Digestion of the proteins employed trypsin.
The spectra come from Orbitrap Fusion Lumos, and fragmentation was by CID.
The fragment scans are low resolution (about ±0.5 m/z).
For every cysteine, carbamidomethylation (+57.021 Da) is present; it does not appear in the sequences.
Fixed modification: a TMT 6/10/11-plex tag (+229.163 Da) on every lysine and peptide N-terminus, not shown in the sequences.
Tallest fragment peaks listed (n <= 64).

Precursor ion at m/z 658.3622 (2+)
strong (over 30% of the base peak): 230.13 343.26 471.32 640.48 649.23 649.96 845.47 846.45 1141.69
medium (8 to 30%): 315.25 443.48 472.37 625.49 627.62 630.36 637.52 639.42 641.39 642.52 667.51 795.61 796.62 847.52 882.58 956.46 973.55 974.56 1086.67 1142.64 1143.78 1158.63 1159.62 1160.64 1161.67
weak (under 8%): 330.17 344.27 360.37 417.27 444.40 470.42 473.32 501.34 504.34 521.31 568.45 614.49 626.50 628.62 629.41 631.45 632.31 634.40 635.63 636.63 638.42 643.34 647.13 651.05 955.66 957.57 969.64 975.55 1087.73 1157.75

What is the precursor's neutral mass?
Take the m/z, subtract 1.00728, multiply what remains by 2, and you get 1314.710 Da.

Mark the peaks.
521.31 -> y5; 845.47 -> y8 +PVQ; 973.55 -> y9 +Q; 343.26 -> b1 +L; 471.32 -> b2 +Q; 568.45 -> b3 +P; 667.51 -> b4 +V; 795.61 -> b5 +Q; 882.58 -> b6 +S; 969.64 -> b7 +S; 1141.69 -> b9 +GD; 330.17 -> y3-NH3; 417.27 -> y4-NH3; 504.34 -> y5-NH3; 955.66 -> y9-H2O; 956.46 -> y9-NH3; 315.25 -> a1; 443.48 -> a2; 639.42 -> a4; 472.37 -> b2 isotope; 796.62 -> b5 isotope; 846.45 -> y8 isotope; 957.57 -> y9-NH3 isotope; 974.56 -> y9 isotope; 1142.64 -> b9 isotope

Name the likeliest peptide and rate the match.
LQPVQSSGDR
Match probability: 0.99

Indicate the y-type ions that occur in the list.
y5, y8 and y9.